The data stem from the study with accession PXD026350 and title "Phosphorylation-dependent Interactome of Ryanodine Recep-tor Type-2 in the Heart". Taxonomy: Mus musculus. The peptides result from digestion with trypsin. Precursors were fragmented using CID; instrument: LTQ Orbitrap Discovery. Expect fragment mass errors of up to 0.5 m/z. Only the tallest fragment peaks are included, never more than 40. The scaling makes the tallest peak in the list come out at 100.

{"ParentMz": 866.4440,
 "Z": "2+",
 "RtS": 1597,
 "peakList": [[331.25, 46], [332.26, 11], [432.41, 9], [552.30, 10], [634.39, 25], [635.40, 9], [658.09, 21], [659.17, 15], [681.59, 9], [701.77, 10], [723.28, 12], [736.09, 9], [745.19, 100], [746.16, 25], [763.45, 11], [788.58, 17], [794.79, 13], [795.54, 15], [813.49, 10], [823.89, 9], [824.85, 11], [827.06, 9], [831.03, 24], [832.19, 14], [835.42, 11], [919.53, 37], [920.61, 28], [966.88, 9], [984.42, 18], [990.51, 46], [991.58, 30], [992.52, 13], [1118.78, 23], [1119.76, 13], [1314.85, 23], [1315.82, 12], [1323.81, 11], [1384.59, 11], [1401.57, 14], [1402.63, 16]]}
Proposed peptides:
1) (cam)-ADSSPVKAGVETTTPSK, probability 0.40
2) AD(cam)SSPVKAGVETTTPSK, probability 0.30
Neutral mass: 1730.873 Da
What each peak is (best match): y3 or b3 331.25, y4 432.41, y6 634.39, y6 13C 635.40, y13²⁺ 658.09, y14²⁺ or b14²⁺ 701.77, y15²⁺ 745.19, y7 763.45, b8-H2O 795.54, b8 813.49, y9 919.53, y9 13C 920.61, y10 990.51, y10 13C 991.58, y11 1118.78, y11 13C 1119.76, y13 1314.85, y13 13C 1315.82, b14-NH3 or y14-NH3 1384.59, b14 or y14 1401.57